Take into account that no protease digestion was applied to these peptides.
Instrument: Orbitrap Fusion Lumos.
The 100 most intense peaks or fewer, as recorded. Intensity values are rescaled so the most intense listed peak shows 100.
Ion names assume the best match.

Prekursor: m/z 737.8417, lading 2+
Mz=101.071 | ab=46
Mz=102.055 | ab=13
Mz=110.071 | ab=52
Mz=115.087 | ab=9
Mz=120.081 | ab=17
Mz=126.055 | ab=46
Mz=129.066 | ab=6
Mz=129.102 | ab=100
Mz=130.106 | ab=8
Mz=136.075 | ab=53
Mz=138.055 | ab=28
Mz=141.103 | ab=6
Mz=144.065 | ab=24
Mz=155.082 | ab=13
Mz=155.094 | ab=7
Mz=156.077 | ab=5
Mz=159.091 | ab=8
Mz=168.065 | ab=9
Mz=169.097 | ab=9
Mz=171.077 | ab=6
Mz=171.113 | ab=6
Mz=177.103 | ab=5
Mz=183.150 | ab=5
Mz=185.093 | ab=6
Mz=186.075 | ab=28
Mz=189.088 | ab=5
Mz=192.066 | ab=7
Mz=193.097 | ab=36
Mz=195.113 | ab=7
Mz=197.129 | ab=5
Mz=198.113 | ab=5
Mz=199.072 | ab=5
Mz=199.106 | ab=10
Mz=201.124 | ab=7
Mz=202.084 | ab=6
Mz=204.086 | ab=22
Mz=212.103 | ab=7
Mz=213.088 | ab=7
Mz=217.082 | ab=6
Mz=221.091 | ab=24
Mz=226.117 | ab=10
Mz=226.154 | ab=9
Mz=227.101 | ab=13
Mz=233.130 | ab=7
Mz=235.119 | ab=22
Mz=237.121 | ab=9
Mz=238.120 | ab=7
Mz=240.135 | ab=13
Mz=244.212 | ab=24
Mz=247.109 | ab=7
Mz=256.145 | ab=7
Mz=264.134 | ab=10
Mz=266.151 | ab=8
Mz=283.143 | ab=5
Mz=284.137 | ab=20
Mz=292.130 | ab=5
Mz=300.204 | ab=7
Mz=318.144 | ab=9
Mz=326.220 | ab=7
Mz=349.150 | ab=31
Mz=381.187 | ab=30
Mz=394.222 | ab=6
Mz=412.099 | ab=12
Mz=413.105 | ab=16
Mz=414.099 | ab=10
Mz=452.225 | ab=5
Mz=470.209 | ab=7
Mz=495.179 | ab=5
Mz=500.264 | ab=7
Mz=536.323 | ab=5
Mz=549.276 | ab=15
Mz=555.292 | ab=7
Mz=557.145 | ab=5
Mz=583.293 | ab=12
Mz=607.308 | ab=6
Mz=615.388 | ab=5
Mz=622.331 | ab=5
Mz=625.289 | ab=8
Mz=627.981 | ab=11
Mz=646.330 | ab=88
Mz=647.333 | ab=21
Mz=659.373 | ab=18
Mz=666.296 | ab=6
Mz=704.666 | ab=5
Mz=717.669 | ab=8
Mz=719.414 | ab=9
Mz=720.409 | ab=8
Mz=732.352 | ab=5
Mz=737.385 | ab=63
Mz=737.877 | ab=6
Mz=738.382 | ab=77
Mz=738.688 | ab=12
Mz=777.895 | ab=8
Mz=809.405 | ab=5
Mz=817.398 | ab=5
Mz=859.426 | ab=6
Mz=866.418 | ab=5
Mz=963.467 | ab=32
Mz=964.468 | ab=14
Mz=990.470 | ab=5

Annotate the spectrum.
284.137 y2, 381.187 y3, 452.225 y4, 549.276 y5, 646.330 y6, 809.405 y7, 866.418 y8, 963.467 y9, 221.091 b2, 349.150 b3, 666.296 b6, 129.066 y1-H2O, 193.097 a2, 266.151 int. PPA, 318.144 int. YPG, 500.264 int. PPAPH, 101.071 Imm-Q, 110.071 Imm-H, 136.075 Imm-Y, 647.333 y6 13C, 964.468 y9 13C

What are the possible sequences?
GYQYPGYPPAPHQ
Confidence: near certain

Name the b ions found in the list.
b2, b3 and b6.

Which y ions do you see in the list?
y2, y3, y4, y5, y6, y7, y8 and y9.

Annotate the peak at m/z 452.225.
m/z 452.225 represents y4, namely the last 4 residues (APHQ), charge 1+.